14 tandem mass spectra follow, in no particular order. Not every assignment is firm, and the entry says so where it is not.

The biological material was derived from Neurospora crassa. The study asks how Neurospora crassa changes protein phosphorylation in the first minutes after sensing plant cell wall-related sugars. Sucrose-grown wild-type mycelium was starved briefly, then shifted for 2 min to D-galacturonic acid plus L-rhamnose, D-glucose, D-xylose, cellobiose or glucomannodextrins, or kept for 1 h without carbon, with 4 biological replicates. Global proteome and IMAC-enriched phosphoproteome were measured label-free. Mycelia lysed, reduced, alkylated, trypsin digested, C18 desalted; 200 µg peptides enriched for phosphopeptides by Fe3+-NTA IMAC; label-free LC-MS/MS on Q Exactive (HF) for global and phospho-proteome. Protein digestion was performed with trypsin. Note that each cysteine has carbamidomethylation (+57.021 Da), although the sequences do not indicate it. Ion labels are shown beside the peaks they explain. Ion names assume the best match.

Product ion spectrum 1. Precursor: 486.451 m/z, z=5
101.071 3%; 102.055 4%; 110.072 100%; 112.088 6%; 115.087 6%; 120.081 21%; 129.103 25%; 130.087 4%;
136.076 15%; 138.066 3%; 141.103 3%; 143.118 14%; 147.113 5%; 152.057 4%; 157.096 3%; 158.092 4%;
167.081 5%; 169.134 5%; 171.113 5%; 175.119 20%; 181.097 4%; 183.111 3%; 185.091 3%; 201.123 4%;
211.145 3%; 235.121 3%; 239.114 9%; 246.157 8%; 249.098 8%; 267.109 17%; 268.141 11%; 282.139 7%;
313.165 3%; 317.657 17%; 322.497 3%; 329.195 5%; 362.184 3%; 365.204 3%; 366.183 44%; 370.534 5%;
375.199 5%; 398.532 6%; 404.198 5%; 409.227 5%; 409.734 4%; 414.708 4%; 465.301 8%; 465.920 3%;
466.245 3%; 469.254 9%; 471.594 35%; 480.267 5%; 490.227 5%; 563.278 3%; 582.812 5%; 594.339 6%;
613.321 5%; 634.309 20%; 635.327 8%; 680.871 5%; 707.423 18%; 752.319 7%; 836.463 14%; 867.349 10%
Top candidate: unassigned

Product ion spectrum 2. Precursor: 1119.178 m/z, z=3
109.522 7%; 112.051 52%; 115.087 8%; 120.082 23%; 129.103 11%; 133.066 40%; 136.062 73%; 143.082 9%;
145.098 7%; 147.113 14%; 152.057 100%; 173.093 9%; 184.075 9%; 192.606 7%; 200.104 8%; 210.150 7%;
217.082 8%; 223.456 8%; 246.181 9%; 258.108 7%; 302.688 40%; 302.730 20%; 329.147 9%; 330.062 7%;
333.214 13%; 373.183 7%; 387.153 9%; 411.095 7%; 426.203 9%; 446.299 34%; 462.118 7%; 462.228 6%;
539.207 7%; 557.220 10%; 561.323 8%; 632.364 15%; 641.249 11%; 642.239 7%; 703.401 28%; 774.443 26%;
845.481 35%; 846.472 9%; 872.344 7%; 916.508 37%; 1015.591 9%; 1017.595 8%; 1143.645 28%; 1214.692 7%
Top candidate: unassigned

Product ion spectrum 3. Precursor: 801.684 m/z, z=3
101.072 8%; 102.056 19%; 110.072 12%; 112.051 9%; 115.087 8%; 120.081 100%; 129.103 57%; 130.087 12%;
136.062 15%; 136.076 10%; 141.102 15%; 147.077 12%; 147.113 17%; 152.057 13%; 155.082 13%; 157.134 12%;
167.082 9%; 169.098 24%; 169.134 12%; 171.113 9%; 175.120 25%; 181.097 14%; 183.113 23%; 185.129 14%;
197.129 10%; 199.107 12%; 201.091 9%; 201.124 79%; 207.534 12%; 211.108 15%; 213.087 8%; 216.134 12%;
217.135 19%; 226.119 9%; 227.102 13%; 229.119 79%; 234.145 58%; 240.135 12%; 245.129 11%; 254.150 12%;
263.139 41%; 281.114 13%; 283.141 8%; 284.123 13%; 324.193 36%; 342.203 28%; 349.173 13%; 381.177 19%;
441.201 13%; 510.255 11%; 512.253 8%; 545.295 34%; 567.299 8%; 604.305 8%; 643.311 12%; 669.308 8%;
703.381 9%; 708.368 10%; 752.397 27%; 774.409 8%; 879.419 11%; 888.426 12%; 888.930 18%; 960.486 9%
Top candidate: unassigned

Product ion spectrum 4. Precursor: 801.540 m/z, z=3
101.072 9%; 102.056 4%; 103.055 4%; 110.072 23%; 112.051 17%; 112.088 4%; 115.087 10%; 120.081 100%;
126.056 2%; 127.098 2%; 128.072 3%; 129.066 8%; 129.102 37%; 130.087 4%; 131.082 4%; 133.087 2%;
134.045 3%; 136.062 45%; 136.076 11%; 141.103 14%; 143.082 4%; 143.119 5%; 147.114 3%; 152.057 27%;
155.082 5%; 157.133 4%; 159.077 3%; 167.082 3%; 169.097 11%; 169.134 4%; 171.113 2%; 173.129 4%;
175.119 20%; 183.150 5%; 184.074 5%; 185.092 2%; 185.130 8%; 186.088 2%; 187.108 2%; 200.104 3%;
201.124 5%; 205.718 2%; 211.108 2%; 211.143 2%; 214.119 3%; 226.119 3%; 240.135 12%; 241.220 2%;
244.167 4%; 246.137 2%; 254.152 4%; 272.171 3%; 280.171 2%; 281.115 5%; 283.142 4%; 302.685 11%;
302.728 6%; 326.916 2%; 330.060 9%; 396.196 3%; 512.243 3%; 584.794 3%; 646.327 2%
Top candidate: no reliable match

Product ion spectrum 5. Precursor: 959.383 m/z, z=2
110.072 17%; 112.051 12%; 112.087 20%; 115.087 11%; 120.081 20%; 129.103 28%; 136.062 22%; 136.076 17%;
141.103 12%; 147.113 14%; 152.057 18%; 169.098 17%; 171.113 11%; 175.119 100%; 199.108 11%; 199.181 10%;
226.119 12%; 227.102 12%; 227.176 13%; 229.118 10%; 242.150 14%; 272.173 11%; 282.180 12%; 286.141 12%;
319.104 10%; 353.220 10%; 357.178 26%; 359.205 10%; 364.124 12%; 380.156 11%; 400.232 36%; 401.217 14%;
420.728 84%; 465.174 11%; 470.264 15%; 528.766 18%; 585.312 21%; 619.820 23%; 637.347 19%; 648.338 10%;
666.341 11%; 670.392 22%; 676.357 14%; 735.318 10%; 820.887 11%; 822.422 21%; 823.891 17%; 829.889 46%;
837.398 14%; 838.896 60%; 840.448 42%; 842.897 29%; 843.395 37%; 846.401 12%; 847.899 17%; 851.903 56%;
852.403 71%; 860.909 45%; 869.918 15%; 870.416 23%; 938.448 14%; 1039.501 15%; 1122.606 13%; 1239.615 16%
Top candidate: unassigned

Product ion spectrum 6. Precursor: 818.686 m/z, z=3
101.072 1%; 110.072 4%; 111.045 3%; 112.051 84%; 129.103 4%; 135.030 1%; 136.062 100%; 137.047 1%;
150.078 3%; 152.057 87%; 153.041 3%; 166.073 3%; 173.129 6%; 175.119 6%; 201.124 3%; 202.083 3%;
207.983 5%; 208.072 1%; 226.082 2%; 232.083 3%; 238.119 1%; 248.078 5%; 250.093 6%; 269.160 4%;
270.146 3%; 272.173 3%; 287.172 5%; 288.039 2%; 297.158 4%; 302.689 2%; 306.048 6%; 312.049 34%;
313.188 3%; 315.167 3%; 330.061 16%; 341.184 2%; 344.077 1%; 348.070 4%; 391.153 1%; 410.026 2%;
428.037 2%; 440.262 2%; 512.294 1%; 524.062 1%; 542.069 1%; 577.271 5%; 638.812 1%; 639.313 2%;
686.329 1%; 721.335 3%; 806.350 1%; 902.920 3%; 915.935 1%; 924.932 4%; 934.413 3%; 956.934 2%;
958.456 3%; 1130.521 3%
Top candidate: unidentified

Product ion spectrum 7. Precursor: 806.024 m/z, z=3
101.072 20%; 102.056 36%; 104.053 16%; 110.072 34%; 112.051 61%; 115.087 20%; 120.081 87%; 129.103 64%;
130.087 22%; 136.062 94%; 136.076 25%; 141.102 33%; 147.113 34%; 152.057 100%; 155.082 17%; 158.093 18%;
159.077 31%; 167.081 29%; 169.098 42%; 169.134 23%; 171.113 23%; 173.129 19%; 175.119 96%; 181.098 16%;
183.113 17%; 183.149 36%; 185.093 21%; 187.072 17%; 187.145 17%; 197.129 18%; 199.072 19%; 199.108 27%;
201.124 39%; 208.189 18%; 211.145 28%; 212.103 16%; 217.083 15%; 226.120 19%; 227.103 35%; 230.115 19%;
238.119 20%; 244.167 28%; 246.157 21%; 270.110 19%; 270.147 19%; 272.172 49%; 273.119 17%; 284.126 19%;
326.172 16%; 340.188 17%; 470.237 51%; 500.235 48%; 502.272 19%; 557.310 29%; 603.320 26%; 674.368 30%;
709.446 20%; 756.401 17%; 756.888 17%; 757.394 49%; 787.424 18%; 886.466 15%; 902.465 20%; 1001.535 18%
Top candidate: none found

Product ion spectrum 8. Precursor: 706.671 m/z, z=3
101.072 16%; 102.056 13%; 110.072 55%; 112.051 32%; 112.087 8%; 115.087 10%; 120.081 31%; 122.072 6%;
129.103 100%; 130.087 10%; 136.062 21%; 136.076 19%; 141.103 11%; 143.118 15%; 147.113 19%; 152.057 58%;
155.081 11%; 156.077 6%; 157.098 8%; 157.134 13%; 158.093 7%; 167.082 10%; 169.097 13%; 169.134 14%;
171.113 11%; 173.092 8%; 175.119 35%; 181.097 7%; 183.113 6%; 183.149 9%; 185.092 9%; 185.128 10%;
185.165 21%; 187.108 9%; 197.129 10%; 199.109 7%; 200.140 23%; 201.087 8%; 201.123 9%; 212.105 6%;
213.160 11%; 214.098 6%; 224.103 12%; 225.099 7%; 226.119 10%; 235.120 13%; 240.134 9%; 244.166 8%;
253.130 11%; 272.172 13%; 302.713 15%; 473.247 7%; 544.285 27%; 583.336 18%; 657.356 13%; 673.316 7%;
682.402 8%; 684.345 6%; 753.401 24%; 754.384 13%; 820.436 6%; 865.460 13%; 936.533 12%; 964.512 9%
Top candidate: unknown

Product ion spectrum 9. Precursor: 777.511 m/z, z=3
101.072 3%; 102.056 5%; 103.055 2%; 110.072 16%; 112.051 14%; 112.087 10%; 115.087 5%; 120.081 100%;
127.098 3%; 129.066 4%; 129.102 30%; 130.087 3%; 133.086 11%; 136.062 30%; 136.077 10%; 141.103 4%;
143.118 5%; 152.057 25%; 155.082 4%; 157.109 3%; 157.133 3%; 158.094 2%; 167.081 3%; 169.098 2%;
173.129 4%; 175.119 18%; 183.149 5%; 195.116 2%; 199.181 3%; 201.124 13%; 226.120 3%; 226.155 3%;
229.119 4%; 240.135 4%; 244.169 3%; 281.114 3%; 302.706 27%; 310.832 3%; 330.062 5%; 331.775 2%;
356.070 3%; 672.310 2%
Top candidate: none found

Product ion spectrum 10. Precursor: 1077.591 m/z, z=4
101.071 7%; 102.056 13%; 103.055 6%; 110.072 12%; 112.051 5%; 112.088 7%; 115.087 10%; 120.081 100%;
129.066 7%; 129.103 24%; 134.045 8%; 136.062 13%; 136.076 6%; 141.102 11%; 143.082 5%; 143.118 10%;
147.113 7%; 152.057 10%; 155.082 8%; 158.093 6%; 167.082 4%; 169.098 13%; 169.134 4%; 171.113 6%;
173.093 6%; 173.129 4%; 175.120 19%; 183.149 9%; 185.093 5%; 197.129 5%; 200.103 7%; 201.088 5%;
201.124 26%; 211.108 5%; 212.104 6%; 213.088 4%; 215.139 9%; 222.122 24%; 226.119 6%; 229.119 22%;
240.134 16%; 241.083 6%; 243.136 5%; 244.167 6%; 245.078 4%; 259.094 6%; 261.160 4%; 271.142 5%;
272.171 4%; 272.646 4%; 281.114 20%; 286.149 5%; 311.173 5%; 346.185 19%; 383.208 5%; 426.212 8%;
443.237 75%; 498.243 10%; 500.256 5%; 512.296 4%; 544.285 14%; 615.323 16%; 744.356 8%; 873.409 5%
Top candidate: no confident match

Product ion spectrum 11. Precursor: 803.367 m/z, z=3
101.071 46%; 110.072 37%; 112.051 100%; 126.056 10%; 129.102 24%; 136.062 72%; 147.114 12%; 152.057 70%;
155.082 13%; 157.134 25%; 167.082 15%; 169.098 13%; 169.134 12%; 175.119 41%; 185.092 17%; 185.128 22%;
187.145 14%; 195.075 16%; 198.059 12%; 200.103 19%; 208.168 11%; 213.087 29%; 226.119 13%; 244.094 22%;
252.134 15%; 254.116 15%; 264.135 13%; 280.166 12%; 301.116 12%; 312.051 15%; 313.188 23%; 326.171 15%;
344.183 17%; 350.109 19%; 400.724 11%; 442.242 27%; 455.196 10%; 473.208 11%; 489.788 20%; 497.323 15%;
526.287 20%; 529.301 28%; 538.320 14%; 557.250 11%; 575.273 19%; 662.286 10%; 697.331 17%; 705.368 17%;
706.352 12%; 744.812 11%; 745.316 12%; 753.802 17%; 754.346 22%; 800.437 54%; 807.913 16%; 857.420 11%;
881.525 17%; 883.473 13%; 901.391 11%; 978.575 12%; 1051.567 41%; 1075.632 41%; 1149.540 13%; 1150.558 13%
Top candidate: unidentified

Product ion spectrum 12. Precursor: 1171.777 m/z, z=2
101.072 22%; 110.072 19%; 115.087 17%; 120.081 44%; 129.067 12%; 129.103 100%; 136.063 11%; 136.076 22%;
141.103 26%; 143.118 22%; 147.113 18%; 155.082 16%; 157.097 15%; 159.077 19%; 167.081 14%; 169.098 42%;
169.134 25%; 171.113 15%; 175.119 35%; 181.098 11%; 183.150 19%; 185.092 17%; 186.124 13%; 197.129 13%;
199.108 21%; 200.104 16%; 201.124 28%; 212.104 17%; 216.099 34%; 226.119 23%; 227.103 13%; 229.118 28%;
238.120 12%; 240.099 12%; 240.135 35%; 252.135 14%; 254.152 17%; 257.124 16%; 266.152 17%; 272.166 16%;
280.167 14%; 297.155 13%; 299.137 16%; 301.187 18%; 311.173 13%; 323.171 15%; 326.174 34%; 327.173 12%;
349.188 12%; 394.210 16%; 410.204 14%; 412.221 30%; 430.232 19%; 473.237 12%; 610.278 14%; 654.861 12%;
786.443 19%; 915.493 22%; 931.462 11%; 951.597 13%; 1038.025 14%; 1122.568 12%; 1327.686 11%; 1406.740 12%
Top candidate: no peptide assigned

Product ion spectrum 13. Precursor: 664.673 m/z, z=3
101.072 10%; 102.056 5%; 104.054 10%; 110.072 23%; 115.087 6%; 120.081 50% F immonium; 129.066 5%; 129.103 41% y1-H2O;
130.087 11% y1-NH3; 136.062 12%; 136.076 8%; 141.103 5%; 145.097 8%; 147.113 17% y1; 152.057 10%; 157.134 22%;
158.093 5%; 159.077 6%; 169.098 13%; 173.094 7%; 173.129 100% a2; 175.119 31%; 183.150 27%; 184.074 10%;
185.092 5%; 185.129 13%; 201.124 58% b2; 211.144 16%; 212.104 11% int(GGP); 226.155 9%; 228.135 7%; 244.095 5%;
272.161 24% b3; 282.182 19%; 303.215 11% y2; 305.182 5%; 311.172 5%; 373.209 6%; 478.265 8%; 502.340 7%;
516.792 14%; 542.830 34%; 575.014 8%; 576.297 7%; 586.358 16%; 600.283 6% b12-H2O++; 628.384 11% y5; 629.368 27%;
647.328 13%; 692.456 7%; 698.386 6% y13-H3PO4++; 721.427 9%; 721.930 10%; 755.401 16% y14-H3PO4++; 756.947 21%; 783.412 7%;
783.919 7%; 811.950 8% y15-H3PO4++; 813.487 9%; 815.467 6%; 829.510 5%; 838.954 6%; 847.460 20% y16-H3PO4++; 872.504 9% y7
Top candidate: SLALNS[Phospho]GGPRSPFPIDRK
Match confidence: doubtful
Alternatives: SLALNSGGPRS[Phospho]PFPIDRK [doubtful]
The peaks do not settle the modification site.

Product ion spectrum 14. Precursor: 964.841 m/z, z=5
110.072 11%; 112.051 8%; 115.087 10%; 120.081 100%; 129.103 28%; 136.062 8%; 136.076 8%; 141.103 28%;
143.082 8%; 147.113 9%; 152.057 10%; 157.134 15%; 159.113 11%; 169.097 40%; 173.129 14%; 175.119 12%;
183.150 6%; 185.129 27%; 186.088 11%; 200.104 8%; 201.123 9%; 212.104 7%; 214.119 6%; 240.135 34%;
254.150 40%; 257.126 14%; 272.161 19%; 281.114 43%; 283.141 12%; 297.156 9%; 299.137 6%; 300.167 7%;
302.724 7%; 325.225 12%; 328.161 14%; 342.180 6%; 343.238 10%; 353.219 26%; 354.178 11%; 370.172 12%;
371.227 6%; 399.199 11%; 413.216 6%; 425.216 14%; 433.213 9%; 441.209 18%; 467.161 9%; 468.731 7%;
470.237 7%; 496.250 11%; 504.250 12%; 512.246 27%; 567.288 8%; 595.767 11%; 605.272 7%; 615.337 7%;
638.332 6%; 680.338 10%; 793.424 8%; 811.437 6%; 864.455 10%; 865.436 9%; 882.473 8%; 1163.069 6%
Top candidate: no peptide assigned